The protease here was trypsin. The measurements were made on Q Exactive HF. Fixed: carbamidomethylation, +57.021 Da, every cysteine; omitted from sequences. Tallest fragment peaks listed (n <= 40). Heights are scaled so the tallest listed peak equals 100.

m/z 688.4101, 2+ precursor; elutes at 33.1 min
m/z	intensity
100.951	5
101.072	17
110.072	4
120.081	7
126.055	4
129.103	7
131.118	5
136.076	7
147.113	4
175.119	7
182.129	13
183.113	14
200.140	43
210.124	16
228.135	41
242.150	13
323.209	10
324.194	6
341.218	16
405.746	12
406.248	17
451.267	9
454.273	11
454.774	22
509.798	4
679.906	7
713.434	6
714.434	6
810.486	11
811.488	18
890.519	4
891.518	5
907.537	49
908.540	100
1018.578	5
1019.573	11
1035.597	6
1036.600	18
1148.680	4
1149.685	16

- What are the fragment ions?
  175.119 [y1+ +R], 713.434 [y6+], 810.486 [y7+ +P], 405.746 [y7++], 907.537 [y8+ +P], 454.273 [y8++], 1035.597 [y9+ +Q], 1148.680 [y10+ +I], 228.135 [b2+ +QV], 341.218 [b3+ +I], 890.519 [y8-NH3+], 1018.578 [y9-NH3+], 210.124 [b2-H2O+], 323.209 [b3-H2O+], 324.194 [b3-NH3+], 451.267 [b4-H2O+], 101.072 [a1+], 200.140 [a2+], 242.150 [IQ internal]

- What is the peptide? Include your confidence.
  1. QVIQPPPIVQTR	99%

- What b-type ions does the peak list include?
  b2 and b3.

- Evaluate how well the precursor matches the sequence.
  Theory gives m/z 688.4064; the error is then +5.3 ppm.

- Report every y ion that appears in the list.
  y1, y6, y7, y8, y9 and y10.